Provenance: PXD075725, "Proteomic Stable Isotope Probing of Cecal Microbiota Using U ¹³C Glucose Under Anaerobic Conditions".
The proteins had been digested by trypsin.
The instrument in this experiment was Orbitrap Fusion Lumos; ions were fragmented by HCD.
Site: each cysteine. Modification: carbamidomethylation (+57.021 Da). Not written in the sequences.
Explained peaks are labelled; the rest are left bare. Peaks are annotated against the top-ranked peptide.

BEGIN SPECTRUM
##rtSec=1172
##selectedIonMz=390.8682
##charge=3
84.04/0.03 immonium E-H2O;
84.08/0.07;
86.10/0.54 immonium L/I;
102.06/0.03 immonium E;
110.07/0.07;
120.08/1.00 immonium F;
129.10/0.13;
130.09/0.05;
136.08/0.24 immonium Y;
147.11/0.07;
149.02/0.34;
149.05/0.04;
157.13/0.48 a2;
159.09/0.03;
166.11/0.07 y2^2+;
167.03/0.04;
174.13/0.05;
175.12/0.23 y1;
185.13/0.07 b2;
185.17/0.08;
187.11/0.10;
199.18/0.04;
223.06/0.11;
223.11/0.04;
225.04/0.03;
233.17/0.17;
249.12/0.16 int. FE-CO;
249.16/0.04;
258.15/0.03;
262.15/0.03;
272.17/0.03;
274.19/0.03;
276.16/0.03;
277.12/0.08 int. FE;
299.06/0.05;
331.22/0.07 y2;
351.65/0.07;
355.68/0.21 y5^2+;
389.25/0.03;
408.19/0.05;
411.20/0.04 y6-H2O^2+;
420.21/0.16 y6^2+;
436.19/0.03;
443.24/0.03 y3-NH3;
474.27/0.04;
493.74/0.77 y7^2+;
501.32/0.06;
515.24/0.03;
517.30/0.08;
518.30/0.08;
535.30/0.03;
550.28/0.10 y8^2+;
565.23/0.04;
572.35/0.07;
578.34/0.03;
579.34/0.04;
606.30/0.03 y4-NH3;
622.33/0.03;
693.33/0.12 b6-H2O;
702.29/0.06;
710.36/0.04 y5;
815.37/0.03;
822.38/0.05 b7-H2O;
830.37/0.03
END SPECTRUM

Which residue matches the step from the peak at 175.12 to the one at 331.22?
gap=156.10; residue=arginine (R); residue mass=156.10

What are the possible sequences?
#1 ALFESYERR [99%]

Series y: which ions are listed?
y1, y2, y5, y6, y7 and y8.

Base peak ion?
The signal at m/z 120.08 corresponds to immonium F, namely the immonium ion of phenylalanine.

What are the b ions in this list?
b2.